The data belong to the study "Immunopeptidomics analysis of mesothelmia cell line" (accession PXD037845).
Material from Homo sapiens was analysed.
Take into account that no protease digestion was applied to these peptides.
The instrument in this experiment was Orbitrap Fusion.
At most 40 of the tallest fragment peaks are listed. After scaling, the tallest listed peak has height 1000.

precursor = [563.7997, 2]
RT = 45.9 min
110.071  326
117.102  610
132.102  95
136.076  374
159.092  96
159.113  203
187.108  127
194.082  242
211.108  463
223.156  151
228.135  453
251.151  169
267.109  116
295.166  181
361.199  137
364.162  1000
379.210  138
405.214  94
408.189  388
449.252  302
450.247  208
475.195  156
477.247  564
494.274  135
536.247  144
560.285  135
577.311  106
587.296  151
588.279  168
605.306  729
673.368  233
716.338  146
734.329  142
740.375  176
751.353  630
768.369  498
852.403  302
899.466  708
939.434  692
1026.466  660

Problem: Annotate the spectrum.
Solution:
132.102,y1 +L
295.166,y2 +Y
673.368,y5 +HIQ
899.466,y7 +PE
228.135,b2 +VQ
405.214,y3-H2O
211.108,b2-NH3
364.162,int(PEH)
379.210,int(HIQ)
477.247,int(PEHI)
605.306,int(PEHIQ)
768.369,int(PEHIQY)
110.071,imm H
136.076,imm Y

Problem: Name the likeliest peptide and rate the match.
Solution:
1. VQPEHIQYL: 95%
Another precursor seems to contribute: VSSTWDRQF [z=2] - b2 187.108, y3 450.247, y5 751.353, y6 852.403, y7 939.434, y8 1026.466